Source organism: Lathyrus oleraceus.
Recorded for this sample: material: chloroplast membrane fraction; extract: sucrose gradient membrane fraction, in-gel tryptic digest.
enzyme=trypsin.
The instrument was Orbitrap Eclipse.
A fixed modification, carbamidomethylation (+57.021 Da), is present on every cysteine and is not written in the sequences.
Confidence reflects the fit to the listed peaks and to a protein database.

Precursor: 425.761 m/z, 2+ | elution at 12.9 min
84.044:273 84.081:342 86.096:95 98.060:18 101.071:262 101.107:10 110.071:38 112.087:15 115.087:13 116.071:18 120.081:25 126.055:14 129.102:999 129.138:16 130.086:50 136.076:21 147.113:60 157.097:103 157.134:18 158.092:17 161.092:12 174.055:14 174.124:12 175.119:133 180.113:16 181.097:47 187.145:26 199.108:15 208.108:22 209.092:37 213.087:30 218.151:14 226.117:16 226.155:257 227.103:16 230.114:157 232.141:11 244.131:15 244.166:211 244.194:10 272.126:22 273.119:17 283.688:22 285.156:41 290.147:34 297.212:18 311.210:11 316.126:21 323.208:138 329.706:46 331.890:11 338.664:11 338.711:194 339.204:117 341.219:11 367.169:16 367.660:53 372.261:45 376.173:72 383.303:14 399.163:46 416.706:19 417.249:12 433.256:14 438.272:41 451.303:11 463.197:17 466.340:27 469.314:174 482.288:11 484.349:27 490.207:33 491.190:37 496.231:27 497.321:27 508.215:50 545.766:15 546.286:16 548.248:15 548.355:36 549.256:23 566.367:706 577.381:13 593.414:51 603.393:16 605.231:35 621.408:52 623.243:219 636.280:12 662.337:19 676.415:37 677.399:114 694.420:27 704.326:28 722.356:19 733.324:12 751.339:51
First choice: GVQPPKPK (99%)
Modifications: none; Chemical formula: C39H67N11O10; Bond coverage: 6 of 7; Protein match: Protein SUPPRESSOR OF QUENCHING 1 (KIW84_030628, A0A9D4XT53); Residues: 984-991; Taxon: Pisum sativum
Matched peaks: immonium Q-NH3 = 84.044, immonium K-NH3 = 84.081, immonium Q = 101.071, immonium K = 101.107, a2 = 129.102, y1-NH3 = 130.086, y1 = 147.113, b2 = 157.097, int. QP = 226.117, y2-H2O = 226.155, y2 = 244.166, y5²⁺ = 283.688, b3 = 285.156, int. PPK = 323.208, y6-NH3²⁺ = 339.204, y3 = 372.261, prec-NH3²⁺ = 417.249, y4-H2O = 451.303, y4 = 469.314, y5 = 566.367, y6-NH3 = 677.399, y6 = 694.420